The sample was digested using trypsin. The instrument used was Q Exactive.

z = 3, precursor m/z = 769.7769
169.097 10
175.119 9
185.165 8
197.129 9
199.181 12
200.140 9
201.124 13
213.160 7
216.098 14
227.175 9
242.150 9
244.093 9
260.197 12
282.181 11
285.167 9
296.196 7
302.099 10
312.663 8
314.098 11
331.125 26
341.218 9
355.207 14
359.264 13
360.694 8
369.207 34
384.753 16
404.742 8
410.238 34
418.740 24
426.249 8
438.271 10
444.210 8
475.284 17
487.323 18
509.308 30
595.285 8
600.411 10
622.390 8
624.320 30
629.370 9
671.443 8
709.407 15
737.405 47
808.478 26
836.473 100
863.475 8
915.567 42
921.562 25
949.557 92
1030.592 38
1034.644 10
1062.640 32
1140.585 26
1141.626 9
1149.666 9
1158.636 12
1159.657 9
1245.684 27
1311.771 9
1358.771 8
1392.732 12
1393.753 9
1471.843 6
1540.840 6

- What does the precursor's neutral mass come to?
  2306.309 Da, calculated as (m/z − 1.00728) × 3.

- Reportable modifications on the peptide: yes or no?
  Nope.

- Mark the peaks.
  y2 +IK	260.197
y3 +V	359.264
y4 +Q	487.323
y5 +L	600.411
y6 +A	671.443
y7^2 +P	384.753
y8 +F	915.567
y9 +D	1030.592
y11 +SQ	1245.684
y12 +L	1358.771
y13 +L	1471.843
b3 +GAR	285.167
b6 +PQN	624.320
b6^2	312.663
b7 +L	737.405
b7^2	369.207
b8 +V	836.473
b8^2	418.740
b9 +L	949.557
b9^2	475.284
b10 +L	1062.640
b11 +S	1149.666
y10-17	1141.626
b7-17^2	360.694
a7	709.407
a8	808.478
a9	921.562
a10	1034.644
PA internal	169.097
LV-28 internal	185.165
LL-28 internal	199.181
LS internal	201.124
LV internal	213.160
SQ internal	216.098
LL internal	227.175
LQ internal	242.150
QD internal	244.093
PAL internal	282.181
SQD internal	331.125
LQV internal	341.218
PALQ internal	410.238
LSQD internal	444.210
PALQV internal	509.308
PALQVI internal	622.390

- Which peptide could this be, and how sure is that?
  GARPQNLVLLSQDFPALQVIK
ID confidence: 0.99
Competing matches: none in contention

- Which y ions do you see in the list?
  y2, y3, y4, y5, y6, y7, y8, y9, y11, y12 and y13.

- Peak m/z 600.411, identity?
  m/z 600.411 is assigned as y5, that is, the last 5 residues (LQVIK), charge 1+.

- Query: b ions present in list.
  b3, b6, b7, b8, b9, b10 and b11.

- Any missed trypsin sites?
  Missed cleavages: none.